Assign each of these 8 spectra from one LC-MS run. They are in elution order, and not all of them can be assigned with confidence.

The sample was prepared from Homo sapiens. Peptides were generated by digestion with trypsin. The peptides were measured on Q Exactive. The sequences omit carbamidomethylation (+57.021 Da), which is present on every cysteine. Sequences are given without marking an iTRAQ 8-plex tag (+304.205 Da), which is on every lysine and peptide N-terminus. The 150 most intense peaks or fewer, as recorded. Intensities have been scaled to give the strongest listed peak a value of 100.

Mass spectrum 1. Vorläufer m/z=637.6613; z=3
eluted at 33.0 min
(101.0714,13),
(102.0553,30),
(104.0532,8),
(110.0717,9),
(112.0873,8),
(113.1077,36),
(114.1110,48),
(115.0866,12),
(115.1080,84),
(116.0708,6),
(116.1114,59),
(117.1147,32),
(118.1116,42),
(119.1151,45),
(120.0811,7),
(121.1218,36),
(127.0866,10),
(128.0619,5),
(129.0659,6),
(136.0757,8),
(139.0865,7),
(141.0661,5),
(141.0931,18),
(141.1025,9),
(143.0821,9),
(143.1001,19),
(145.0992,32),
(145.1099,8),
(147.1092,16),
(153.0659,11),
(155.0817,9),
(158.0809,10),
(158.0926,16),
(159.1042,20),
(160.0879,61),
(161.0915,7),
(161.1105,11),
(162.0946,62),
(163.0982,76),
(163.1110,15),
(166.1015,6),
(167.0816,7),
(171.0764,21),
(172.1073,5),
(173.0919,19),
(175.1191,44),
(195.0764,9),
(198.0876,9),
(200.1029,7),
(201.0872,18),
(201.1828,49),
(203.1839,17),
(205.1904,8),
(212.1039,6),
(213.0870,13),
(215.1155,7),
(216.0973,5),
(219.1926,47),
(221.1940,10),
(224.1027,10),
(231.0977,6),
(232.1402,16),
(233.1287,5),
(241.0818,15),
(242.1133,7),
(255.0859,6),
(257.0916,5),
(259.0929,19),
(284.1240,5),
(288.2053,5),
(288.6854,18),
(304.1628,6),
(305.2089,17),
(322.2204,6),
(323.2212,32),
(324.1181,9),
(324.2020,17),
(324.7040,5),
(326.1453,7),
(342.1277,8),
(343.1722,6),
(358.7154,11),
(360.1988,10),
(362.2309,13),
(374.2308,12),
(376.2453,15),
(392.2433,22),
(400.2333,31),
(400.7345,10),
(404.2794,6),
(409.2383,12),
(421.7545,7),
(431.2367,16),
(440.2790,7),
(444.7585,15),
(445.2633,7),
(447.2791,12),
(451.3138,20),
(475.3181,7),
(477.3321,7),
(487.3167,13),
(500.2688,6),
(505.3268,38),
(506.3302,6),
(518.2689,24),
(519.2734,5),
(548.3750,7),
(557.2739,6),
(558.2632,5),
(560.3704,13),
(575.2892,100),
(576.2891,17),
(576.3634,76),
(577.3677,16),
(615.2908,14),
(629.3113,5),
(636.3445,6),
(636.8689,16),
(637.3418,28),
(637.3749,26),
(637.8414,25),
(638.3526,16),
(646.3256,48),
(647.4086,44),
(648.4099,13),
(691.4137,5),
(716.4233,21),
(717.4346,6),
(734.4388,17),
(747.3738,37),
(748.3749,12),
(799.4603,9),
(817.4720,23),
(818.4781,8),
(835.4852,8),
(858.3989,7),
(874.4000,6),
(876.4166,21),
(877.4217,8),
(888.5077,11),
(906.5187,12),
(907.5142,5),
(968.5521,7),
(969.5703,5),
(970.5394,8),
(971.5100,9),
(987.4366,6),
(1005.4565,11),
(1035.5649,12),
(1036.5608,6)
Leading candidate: SLAASTAEETAGSAQGR, 99%
Error: -1.4 ppm
Specificity: one end was not made by the enzyme
Explained peaks: 175.1191: y1 | 232.1402: y2 | 360.1988: y3 | 431.2367: y4 | 518.2689: y5 | 575.2892: y6 | 646.3256: y7 | 747.3738: y8 | 876.4166: y9 | 1005.4565: y10 | 392.2433: b1 | 505.3268: b2 | 576.3634: b3 | 647.4086: b4 | 734.4388: b5 | 835.4852: b6 | 906.5187: b7 | 1035.5649: b8 | 158.0926: y1-NH3 | 215.1155: y2-NH3 | 343.1722: y3-NH3 | 557.2739: y6-H2O | 558.2632: y6-NH3 | 858.3989: y9-H2O | 987.4366: y10-H2O | 487.3167: b2-H2O | 716.4233: b5-H2O | 817.4720: b6-H2O | 888.5077: b7-H2O | 477.3321: a2 | 548.3750: a3 | 198.0876: AGS-H2O internal | 216.0973: AGS internal | 101.0714: imm Q | 102.0553: imm E | 112.0873: imm R-NH3 | 113.1077: tag reporter | 114.1110: tag reporter | 115.1080: tag reporter | 116.1114: tag reporter | 117.1147: tag reporter | 118.1116: tag reporter | 119.1151: tag reporter | 121.1218: tag reporter | 506.3302: b2+i | 519.2734: y5+i | 576.2891: y6+i | 577.3677: b3+i | 648.4099: b4+i | 748.3749: y8+i | 818.4781: b6-H2O+i | 877.4217: y9+i | 907.5142: b7+i | 1036.5608: b8+i

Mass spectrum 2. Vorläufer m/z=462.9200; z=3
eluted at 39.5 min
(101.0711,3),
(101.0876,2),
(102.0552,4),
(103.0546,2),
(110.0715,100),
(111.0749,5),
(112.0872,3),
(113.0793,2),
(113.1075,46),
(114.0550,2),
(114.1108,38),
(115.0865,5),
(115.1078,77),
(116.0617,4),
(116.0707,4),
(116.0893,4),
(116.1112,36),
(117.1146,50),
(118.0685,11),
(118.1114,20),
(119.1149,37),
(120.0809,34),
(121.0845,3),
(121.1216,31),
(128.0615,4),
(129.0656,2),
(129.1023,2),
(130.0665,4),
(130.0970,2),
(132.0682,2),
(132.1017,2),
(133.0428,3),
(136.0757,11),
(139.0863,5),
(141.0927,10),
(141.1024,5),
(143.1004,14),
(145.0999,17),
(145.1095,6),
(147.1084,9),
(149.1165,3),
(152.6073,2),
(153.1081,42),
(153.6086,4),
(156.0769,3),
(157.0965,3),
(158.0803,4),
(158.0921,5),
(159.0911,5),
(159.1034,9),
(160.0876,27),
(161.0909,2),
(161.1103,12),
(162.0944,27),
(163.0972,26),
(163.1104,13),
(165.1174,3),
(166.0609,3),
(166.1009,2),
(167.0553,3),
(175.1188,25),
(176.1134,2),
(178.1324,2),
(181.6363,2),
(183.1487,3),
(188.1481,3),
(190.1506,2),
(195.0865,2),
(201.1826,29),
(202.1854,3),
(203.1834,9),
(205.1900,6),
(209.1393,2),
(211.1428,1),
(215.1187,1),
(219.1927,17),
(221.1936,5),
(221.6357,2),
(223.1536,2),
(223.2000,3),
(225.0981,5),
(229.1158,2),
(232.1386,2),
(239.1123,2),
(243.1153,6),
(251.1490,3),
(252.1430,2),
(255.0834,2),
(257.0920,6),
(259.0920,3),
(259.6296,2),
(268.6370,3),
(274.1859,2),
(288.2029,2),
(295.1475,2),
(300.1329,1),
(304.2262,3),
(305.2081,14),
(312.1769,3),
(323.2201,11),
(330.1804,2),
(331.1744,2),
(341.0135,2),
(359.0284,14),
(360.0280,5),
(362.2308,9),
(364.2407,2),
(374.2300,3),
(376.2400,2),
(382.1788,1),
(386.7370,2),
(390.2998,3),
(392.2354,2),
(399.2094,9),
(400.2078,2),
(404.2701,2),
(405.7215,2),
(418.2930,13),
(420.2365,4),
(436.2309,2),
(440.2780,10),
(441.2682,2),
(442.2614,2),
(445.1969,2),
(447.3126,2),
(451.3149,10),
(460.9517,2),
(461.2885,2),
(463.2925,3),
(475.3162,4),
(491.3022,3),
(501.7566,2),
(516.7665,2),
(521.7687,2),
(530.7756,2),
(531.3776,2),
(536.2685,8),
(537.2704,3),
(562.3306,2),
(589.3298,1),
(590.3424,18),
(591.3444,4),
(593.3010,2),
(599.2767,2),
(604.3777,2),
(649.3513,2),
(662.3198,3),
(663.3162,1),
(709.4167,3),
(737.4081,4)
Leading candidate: GLDFLHSHR with an M+1 precursor, 90%
Explained peaks: 175.1188: y1 | 312.1769: y2 | 399.2094: y3 | 536.2685: y4 | 268.6370: y4(2+) | 649.3513: y5 | 362.2308: b1 | 475.3162: b2 | 590.3424: b3 | 737.4081: b4 | 158.0921: y1-NH3 | 295.1475: y2-NH3 | 382.1788: y3-NH3 | 259.6296: y4-H2O(2+) | 709.4167: a4 | 110.0715: imm H | 112.0872: imm R-NH3 | 113.1075: tag reporter | 114.1108: tag reporter | 115.1078: tag reporter | 116.1112: tag reporter | 117.1146: tag reporter | 118.1114: tag reporter | 119.1149: tag reporter | 121.1216: tag reporter | 111.0749: imm H+i | 537.2704: y4+i | 591.3444: b3+i

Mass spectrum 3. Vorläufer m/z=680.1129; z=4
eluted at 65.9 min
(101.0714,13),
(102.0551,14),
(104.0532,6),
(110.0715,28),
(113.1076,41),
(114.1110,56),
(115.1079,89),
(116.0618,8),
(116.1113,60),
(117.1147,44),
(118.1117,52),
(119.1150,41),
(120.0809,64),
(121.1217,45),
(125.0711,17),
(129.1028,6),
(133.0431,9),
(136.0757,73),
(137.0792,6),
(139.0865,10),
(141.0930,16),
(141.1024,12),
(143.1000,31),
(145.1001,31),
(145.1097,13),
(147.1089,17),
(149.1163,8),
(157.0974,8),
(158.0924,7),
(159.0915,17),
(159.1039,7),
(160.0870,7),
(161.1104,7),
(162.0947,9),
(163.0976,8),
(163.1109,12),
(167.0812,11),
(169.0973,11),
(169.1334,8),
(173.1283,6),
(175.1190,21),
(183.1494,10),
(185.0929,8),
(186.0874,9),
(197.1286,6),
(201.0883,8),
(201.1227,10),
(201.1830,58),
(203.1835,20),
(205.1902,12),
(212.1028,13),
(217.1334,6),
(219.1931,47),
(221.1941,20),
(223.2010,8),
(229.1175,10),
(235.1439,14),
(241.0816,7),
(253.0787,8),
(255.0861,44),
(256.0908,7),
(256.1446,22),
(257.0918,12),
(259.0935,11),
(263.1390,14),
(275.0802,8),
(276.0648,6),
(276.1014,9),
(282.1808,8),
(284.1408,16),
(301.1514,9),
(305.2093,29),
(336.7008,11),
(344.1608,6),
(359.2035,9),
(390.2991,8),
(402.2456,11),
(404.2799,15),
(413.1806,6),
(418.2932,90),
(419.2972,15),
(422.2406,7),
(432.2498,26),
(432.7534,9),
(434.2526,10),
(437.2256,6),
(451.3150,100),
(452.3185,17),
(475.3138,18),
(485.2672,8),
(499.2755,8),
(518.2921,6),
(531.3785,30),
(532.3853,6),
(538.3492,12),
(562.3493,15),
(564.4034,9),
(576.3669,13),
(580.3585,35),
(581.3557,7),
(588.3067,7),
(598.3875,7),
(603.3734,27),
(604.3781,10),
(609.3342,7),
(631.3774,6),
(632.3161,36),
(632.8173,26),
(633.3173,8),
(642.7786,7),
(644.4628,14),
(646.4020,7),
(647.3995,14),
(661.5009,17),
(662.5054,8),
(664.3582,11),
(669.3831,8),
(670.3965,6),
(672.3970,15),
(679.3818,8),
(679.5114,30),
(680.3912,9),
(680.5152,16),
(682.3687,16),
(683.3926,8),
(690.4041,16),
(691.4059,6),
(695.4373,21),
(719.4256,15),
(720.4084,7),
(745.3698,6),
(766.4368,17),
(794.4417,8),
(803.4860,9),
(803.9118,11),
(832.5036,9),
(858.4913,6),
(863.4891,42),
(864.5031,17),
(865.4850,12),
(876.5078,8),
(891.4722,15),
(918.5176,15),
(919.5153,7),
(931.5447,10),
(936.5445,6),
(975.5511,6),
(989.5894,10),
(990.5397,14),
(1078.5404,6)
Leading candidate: LGQSLDCNAEVYVVPWEK with an M+2 precursor, 99%
Explained peaks: 451.3150: y1 | 580.3585: y2 | 766.4368: y3 | 863.4891: y4 | 432.2498: y4(2+) | 418.2932: b1 | 475.3138: b2 | 603.3734: b3 | 690.4041: b4 | 803.4860: b5 | 918.5176: b6 | 1078.5404: b7 | 562.3493: y2-H2O | 672.3970: b4-H2O | 390.2991: a1 | 413.1806: PWE internal | 101.0714: imm Q | 102.0551: imm E | 133.0431: imm C(cam) | 136.0757: imm Y | 159.0915: imm W | 305.2093: intact tag | 113.1076: tag reporter | 114.1110: tag reporter | 115.1079: tag reporter | 116.1113: tag reporter | 117.1147: tag reporter | 118.1117: tag reporter | 119.1150: tag reporter | 121.1217: tag reporter | 137.0792: imm Y+i | 419.2972: b1+i | 432.7534: y4(2+)+i | 452.3185: y1+i | 604.3781: b3+i | 691.4059: b4+i | 919.5153: b6+i

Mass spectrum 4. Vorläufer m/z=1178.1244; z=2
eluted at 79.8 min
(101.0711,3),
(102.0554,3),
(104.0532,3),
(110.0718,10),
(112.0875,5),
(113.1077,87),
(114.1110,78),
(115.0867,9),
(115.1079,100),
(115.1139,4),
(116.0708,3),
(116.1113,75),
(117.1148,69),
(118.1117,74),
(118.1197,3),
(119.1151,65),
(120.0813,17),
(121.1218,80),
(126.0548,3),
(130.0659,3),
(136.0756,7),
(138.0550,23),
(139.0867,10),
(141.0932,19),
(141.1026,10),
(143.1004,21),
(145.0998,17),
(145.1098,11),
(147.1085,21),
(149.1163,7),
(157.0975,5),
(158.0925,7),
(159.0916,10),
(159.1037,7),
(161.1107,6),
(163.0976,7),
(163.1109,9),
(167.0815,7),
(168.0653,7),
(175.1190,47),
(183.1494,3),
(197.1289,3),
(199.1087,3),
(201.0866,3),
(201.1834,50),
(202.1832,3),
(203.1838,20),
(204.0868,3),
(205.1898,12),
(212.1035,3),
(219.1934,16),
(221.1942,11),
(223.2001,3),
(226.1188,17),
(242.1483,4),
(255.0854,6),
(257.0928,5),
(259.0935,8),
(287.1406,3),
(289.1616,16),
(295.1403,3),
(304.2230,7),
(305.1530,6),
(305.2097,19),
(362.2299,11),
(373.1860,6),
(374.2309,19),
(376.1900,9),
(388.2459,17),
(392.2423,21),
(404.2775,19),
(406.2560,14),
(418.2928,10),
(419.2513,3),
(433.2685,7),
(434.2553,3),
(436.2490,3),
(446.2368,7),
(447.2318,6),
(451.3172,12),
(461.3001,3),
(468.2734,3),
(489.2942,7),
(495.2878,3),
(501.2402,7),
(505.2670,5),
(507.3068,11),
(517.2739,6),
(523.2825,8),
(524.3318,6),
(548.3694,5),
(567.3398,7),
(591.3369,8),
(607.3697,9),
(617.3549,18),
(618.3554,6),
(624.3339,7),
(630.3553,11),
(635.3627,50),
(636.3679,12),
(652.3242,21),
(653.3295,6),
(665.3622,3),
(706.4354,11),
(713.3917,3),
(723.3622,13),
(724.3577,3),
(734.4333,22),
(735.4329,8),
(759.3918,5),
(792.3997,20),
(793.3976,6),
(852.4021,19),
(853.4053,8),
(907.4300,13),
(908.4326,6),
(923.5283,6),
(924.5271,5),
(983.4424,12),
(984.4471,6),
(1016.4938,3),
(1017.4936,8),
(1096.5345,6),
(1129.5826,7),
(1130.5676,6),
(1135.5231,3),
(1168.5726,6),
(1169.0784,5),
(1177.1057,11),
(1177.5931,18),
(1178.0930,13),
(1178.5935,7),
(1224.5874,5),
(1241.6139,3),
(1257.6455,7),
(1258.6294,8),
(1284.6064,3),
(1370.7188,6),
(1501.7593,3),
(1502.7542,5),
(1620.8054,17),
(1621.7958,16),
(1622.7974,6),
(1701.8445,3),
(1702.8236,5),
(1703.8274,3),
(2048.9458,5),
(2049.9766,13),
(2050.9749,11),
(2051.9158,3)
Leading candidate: TTQVPQFILDDFIQNDR with an M+1 precursor, 85%
Explained peaks: 175.1190: y1 | 792.3997: y6 | 907.4300: y7 | 1135.5231: y9 | 1620.8054: y13 | 406.2560: b1 | 507.3068: b2 | 635.3627: b3 | 734.4333: b4 | 158.0925: y1-NH3 | 1701.8445: y14-H2O | 1702.8236: y14-NH3 | 489.2942: b2-H2O | 617.3549: b3-H2O | 607.3697: a3 | 706.4354: a4 | 373.1860: PQF internal | 101.0711: imm Q | 112.0875: imm R-NH3 | 305.2097: intact tag | 113.1077: tag reporter | 114.1110: tag reporter | 115.1079: tag reporter | 115.1139: tag reporter | 116.1113: tag reporter | 117.1148: tag reporter | 118.1117: tag reporter | 118.1197: tag reporter | 119.1151: tag reporter | 121.1218: tag reporter | 618.3554: b3-H2O+i | 636.3679: b3+i | 735.4329: b4+i | 793.3976: y6+i | 908.4326: y7+i | 1621.7958: y13+i | 1622.7974: y13+2i | 1703.8274: y14-NH3+i

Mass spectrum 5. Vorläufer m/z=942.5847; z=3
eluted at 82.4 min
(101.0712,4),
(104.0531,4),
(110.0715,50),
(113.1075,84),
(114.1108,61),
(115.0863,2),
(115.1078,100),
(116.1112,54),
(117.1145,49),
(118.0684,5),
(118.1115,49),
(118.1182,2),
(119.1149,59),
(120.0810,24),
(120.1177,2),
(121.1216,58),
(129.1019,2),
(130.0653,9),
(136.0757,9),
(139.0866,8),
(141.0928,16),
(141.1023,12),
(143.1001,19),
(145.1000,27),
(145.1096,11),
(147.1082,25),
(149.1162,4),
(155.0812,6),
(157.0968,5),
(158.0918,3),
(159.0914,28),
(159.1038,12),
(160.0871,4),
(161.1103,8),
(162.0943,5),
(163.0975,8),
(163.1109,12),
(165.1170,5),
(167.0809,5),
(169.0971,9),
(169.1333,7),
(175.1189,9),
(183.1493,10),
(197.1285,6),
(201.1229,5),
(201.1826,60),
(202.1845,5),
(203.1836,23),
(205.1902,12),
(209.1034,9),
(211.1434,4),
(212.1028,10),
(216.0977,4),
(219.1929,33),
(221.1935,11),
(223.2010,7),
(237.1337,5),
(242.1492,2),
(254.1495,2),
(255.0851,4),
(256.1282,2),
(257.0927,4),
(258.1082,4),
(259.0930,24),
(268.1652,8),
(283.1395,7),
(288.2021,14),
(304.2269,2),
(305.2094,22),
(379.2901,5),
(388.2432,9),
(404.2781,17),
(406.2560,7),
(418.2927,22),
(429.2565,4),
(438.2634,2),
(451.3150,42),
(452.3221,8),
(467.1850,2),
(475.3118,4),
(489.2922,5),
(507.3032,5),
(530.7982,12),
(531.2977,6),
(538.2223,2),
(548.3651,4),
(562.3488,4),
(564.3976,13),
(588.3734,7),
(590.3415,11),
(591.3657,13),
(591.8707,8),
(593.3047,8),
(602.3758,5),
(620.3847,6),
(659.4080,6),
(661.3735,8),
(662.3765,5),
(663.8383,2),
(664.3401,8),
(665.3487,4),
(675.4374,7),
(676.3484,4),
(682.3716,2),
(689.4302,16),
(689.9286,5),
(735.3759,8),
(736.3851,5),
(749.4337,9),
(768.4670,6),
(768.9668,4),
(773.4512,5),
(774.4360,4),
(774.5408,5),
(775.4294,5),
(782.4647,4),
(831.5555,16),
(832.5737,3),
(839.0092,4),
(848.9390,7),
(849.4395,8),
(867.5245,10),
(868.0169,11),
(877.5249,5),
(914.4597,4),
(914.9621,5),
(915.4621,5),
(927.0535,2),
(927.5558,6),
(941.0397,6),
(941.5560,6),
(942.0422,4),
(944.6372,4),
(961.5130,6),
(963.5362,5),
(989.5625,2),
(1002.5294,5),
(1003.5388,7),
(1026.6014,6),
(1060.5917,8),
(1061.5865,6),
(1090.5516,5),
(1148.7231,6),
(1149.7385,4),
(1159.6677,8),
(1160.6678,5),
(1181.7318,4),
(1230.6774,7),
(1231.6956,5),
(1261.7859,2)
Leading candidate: TTIEKPVWLGFLGPIIK with an M+1 precursor, 99%
Explained peaks: 451.3150: y1 | 564.3976: y2 | 774.5408: y4 | 831.5555: y5 | 944.6372: y6 | 1148.7231: y8 | 406.2560: b1 | 507.3032: b2 | 620.3847: b3 | 749.4337: b4 | 1181.7318: b5 | 591.3657: b5(2+) | 689.4302: b7(2+) | 782.4647: b8(2+) | 839.0092: b9(2+) | 867.5245: b10(2+) | 489.2922: b2-H2O | 602.3758: b3-H2O | 773.4512: b8-H2O(2+) | 159.0914: imm W | 305.2094: intact tag | 113.1075: tag reporter | 114.1108: tag reporter | 115.1078: tag reporter | 116.1112: tag reporter | 117.1145: tag reporter | 118.1115: tag reporter | 118.1182: tag reporter | 119.1149: tag reporter | 120.1177: tag reporter | 121.1216: tag reporter | 452.3221: y1+i | 591.8707: b5(2+)+i | 689.9286: b7(2+)+i

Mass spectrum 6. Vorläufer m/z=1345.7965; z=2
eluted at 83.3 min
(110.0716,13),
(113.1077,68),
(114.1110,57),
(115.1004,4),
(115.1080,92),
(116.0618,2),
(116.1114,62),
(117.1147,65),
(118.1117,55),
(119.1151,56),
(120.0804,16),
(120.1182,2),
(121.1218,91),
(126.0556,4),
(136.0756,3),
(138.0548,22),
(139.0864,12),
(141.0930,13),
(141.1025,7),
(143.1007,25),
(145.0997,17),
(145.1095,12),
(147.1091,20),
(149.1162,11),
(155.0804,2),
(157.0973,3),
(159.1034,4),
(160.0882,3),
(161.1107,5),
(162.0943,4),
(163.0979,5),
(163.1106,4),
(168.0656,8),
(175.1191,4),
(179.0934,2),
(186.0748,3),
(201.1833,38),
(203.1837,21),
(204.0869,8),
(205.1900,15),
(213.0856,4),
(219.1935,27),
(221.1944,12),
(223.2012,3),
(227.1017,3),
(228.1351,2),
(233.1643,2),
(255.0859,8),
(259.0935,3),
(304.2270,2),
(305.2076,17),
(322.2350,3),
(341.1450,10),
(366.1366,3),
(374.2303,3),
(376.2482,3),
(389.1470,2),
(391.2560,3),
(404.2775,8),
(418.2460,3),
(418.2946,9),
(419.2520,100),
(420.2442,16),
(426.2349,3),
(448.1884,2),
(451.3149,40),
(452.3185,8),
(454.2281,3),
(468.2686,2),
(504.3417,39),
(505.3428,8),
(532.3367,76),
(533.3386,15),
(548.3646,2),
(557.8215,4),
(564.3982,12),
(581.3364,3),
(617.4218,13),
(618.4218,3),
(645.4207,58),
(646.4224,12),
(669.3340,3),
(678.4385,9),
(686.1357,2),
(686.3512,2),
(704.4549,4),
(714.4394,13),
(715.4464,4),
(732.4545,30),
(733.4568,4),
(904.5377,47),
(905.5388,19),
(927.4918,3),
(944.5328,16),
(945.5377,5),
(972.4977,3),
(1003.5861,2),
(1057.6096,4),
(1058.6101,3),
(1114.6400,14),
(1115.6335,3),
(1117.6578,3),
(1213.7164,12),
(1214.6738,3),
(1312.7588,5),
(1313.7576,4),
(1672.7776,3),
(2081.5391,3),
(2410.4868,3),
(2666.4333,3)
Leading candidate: NLISPDLGVVFLNVPENLK with an M+1 precursor, 99%
Explained peaks: 451.3149: y1 | 564.3982: y2 | 678.4385: y3 | 904.5377: y5 | 1003.5861: y6 | 1117.6578: y7 | 419.2520: b1 | 532.3367: b2 | 645.4207: b3 | 732.4545: b4 | 944.5328: b6 | 1057.6096: b7 | 1114.6400: b8 | 1213.7164: b9 | 1312.7588: b10 | 714.4394: b4-H2O | 927.4918: b6-NH3 | 391.2560: a1 | 504.3417: a2 | 617.4218: a3 | 704.4549: a4 | 157.0973: GV internal | 213.0856: PD internal | 227.1017: PE internal | 228.1351: LN internal | 341.1450: PEN internal | 454.2281: PENL internal | 113.1077: tag reporter | 114.1110: tag reporter | 115.1080: tag reporter | 116.1114: tag reporter | 117.1147: tag reporter | 118.1117: tag reporter | 119.1151: tag reporter | 120.1182: tag reporter | 121.1218: tag reporter | 452.3185: y1+i | 505.3428: a2+i | 533.3386: b2+i | 618.4218: a3+i | 646.4224: b3+i | 715.4464: b4-H2O+i | 733.4568: b4+i | 905.5388: y5+i | 945.5377: b6+i | 1058.6101: b7+i | 1115.6335: b8+i | 1313.7576: b10+i

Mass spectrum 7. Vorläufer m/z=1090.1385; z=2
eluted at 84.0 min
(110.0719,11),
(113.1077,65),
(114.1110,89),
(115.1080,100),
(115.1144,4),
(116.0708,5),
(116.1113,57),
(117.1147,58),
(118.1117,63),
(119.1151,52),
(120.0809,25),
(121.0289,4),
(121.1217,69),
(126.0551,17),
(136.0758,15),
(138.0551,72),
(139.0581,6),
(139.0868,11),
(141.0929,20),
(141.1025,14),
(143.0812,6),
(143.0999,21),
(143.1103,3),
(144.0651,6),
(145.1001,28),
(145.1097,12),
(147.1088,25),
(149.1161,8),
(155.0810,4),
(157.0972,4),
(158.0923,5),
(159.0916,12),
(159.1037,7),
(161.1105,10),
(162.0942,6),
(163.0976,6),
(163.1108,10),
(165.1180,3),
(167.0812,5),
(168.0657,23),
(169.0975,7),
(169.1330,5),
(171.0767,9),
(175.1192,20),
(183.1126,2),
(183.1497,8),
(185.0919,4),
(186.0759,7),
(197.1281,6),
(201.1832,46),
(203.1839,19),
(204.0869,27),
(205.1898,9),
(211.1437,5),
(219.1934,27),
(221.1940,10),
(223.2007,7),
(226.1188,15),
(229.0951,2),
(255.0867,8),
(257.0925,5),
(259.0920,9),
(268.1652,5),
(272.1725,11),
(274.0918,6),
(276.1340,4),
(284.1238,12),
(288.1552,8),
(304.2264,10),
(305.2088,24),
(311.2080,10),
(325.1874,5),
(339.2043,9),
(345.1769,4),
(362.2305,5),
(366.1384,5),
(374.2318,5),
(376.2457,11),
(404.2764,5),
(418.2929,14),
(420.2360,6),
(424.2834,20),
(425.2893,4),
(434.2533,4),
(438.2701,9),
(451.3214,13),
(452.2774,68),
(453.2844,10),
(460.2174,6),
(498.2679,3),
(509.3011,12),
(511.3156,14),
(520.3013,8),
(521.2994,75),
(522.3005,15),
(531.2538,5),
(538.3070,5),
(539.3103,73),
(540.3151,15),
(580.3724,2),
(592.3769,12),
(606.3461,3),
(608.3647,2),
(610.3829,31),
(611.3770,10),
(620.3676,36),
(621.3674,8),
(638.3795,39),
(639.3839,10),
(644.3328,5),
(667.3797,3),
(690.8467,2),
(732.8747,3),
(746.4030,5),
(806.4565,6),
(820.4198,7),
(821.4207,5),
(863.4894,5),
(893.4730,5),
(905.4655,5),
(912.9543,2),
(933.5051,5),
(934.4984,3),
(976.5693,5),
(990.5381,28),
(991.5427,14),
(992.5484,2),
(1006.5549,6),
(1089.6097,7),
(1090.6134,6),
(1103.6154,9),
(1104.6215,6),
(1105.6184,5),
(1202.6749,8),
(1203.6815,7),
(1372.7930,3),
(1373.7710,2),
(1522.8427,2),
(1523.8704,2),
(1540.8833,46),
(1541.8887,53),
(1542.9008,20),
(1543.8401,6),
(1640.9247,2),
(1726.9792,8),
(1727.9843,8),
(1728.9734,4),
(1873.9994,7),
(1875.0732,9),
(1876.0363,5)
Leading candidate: FSVPAGIVIPSFQALTAR with an M+1 precursor, 99%
Explained peaks: 175.1192: y1 | 893.4730: y8 | 990.5381: y9 | 1103.6154: y10 | 1202.6749: y11 | 1540.8833: y15 | 1726.9792: y17 | 452.2774: b1 | 539.3103: b2 | 638.3795: b3 | 806.4565: b5 | 863.4894: b6 | 976.5693: b7 | 1372.7930: b11 | 158.0923: y1-NH3 | 1522.8427: y15-H2O | 1523.8704: y15-NH3 | 521.2994: b2-H2O | 620.3676: b3-H2O | 424.2834: a1 | 511.3156: a2 | 610.3829: a3 | 226.1188: PAG internal | 268.1652: VPA internal | 325.1874: VPAG internal | 438.2701: PAGIV internal | 460.2174: PSFQ internal | 531.2538: PSFQA internal | 644.3328: PSFQAL internal | 305.2088: intact tag | 113.1077: tag reporter | 114.1110: tag reporter | 115.1080: tag reporter | 115.1144: tag reporter | 116.1113: tag reporter | 117.1147: tag reporter | 118.1117: tag reporter | 119.1151: tag reporter | 121.1217: tag reporter | 425.2893: a1+i | 453.2844: b1+i | 522.3005: b2-H2O+i | 540.3151: b2+i | 621.3674: b3-H2O+i | 639.3839: b3+i | 991.5427: y9+i | 992.5484: y9+2i | 1104.6215: y10+i | 1105.6184: y10+2i | 1203.6815: y11+i | 1541.8887: y15+i | 1542.9008: y15+2i | 1727.9843: y17+i | 1728.9734: y17+2i

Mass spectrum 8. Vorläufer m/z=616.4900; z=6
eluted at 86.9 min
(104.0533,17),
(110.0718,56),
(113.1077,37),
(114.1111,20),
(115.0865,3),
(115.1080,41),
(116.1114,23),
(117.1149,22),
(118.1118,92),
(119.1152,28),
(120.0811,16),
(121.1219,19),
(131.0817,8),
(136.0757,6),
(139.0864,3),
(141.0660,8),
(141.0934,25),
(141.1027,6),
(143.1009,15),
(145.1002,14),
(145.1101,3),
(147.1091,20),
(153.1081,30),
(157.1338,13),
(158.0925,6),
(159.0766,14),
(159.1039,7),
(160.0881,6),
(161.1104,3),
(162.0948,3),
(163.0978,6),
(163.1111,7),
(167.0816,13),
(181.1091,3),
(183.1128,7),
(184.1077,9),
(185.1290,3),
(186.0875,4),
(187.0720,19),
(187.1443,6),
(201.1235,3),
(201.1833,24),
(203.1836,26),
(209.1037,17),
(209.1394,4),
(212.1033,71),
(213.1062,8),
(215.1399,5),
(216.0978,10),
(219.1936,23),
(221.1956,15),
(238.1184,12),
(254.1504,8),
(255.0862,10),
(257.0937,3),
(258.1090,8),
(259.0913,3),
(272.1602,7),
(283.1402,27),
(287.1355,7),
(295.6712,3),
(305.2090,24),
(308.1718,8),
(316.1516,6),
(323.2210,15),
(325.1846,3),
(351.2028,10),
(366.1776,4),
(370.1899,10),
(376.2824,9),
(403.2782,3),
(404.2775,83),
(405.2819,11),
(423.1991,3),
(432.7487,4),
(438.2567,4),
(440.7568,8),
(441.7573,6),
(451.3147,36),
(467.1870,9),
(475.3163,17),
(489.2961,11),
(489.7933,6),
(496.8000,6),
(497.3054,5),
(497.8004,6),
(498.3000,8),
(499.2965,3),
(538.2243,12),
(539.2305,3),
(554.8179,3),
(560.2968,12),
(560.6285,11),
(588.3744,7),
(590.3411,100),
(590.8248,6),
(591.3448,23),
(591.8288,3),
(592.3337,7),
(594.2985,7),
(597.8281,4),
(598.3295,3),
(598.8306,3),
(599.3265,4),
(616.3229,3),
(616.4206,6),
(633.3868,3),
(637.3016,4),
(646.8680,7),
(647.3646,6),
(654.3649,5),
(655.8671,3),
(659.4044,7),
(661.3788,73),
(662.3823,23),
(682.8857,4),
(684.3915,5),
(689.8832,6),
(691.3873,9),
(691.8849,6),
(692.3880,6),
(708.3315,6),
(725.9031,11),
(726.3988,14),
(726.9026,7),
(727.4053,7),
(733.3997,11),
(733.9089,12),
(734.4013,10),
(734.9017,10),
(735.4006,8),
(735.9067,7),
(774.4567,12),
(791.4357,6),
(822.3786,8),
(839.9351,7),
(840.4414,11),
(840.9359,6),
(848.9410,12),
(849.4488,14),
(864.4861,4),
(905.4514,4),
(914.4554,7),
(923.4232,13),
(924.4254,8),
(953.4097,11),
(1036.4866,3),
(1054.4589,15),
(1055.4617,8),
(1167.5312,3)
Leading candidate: unidentified